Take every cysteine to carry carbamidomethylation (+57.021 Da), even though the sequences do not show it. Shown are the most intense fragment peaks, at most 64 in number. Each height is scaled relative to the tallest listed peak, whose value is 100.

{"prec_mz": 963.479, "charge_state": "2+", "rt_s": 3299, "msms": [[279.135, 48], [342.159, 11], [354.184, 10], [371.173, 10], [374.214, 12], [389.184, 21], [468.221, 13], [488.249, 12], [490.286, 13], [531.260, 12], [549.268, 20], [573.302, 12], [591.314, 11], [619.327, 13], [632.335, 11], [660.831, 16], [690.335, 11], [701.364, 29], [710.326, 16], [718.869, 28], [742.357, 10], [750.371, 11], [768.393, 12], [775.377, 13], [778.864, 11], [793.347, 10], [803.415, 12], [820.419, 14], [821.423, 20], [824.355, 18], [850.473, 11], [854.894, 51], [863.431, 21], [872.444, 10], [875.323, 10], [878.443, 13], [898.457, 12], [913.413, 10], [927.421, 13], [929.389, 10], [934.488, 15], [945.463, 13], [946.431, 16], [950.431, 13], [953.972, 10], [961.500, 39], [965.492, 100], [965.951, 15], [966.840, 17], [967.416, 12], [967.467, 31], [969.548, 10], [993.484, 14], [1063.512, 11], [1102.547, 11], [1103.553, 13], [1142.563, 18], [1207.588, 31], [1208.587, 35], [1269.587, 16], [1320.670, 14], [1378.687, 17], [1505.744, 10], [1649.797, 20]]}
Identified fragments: y4 (490.286), y5 +E (619.327), y6 +M (750.371), y8 +AL (934.488), y11 +GSE (1207.588), y12 +L (1320.670), y12++ (660.831), y15 +GAG (1505.744), y17 +GS (1649.797), b6 (549.268), b10 (863.431), b12 +EA (1063.512), b6-H2O (531.260), b8-H2O (701.364), y11 13C (1208.587)
Possible peptides:
  YIGSGAGLGSEALMELETK (very high)
Chemical formula: C83H136N20O30S
Matched intensity: 24%
Bonds covered: 11 of 18
Observed mass: 1924.943 Da

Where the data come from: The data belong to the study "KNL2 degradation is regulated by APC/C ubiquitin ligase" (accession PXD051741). The sample was obtained from Arabidopsis thaliana. Sample details: extract: IgG bead affinity purification, in-gel tryptic digest. The peptides result from digestion with trypsin. The data come from maXis.